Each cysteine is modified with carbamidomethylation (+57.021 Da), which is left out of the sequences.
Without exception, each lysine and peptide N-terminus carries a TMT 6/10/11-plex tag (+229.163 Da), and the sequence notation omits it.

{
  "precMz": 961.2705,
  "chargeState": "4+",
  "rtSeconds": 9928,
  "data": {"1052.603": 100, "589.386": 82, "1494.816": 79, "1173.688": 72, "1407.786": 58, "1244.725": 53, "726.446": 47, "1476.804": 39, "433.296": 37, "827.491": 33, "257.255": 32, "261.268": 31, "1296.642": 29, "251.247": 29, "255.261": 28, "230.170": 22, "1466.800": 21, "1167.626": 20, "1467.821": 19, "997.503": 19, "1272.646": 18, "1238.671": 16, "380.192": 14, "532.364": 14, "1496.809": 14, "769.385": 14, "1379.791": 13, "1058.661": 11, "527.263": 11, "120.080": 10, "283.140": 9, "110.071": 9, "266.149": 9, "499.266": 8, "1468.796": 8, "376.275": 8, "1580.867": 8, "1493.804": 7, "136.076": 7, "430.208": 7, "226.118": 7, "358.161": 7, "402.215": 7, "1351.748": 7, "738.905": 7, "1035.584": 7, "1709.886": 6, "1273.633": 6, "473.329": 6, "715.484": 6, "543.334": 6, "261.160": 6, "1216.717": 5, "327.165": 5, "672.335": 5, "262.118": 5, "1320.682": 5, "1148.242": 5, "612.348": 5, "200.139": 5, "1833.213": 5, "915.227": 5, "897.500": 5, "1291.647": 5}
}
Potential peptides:
1. KQTLEDAYSPPANFLEIDIADPQTHGVGK	99%
Mods: only the fixed ones | Precursor error: +0.6 ppm | Organism: Mytilus galloprovincialis | Residues the ladder does not order: K1-Q2, T3-E5, P10-D18, P22-Q23
Identified fragments:
  110.07 imm(H)
  120.08 imm(F)
  136.08 imm(Y)
  226.12 int. PQ
  230.17 intact tag
  261.16 int. FL
  262.12 int. NF
  266.15 int. PPA
  283.14 int. PAN
  327.17 int. PQT
  358.16 int. LED
  376.28 y1
  380.19 int. PPAN
  430.21 int. PANF
  433.30 y2
  527.26 int. PPANF
  532.36 y3
  589.39 y4
  672.34 int. PANFLE
  715.48 b2
  726.45 y5
  738.91 b9-H2O²⁺
  827.49 y6
  1035.58 y8-NH3
  1052.60 y8
  1058.66 b5
  1167.63 y9
  1173.69 b6
  1238.67 y10
  1244.73 b7
  1351.75 y11
  1379.79 a8
  1407.79 b8
  1476.80 b9-H2O
  1494.82 b9

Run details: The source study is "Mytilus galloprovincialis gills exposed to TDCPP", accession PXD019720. Sample source (organism): Mytilus galloprovincialis. Recorded for this sample: run type: fraction series; material: gills; mixed conditions: control, solvent control (acetone) and TDCPP 10 µg/L at 7 and 28 days; extract: high pH reversed-phase peptide fraction; fraction: fraction 5. Protein digestion was performed with trypsin. Instrument | LTQ Orbitrap Elite.